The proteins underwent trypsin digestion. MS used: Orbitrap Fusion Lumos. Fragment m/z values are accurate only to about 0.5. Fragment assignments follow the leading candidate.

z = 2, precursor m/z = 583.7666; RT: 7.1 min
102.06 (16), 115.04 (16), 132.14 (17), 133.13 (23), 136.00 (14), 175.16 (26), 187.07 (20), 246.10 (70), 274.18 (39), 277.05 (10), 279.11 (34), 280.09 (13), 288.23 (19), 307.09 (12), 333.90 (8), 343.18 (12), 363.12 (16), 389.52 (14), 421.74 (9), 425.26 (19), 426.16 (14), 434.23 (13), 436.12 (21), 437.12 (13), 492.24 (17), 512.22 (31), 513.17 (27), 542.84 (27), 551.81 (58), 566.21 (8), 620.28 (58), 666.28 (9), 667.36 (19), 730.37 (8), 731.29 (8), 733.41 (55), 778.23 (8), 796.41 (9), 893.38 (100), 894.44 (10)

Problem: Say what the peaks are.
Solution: 175.16 y1 +R, 363.12 y3 +ST, 492.24 y4 +E, 620.28 y5 +Q, 733.41 y6 +I, 893.38 y7 +C(+57.02), 274.18 b2 +SW, 434.23 b3 +C(+57.02), 246.10 a2, 894.44 y7 13C

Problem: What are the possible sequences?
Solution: SWC(+57.02)IQESTR (0.99)

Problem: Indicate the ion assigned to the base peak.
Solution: The peak at m/z 893.38 comes from y7, that is, the last 7 residues (CIQESTR), charge 1+.

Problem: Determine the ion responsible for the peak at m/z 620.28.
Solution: m/z 620.28 is assigned as y5, that is, the last 5 residues (QESTR), charge 1+.

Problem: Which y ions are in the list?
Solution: y1, y3, y4, y5, y6 and y7.